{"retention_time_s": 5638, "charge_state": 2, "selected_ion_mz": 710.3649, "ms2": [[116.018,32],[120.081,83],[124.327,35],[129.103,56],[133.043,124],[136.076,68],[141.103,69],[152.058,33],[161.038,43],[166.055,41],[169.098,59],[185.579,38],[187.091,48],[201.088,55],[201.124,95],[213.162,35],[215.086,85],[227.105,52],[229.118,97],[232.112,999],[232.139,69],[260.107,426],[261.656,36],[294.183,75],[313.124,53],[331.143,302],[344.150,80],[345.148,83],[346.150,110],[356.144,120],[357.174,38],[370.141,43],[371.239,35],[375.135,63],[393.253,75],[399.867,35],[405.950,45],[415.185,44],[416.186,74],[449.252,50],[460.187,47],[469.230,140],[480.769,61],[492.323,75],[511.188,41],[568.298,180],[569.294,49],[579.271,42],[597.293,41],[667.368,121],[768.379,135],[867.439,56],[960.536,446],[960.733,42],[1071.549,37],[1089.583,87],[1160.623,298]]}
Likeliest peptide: C[Carbamidomethyl]VAEPEEIVVFK
Conf.: near certain
PTMs: carbamidomethylation on C1; Elemental formula: C64H102N14O20S; Calculated monoisotopic mass: 1418.7116 Da; Share of listed intensity explained: 65%; Bonds covered: 6 of 11; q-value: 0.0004; Neutral mass: 1418.715 Da; Cleavage: one end was not made by the enzyme; Order not fixed by the main ion series: C1-V2, P5-I8, F11-K12
Fragment assignments: 120.08: imm(F); 129.10: y_1-H2O; 133.04: a_1; 201.09: internal AE; 213.16: internal IV; 227.11: internal EP; 232.11: a_2; 260.11: b_2; 294.18: y_2; 331.14: b_3; 356.14: internal EPE; 393.25: y_3; 460.19: b_4; 469.23: internal PEEI; 480.77: y_8²⁺; 492.32: y_4; 568.30: internal PEEIV; 667.37: internal PEEIVV; 960.54: y_8; 1089.58: y_9; 1160.62: y_10

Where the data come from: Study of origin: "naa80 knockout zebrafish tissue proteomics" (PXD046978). Taxonomy: Danio rerio. Recorded for this sample: material: gut; genotype: wild type. The proteins underwent trypsin digestion. MS/MS on Orbitrap Exploris 480, fragmentation by HCD.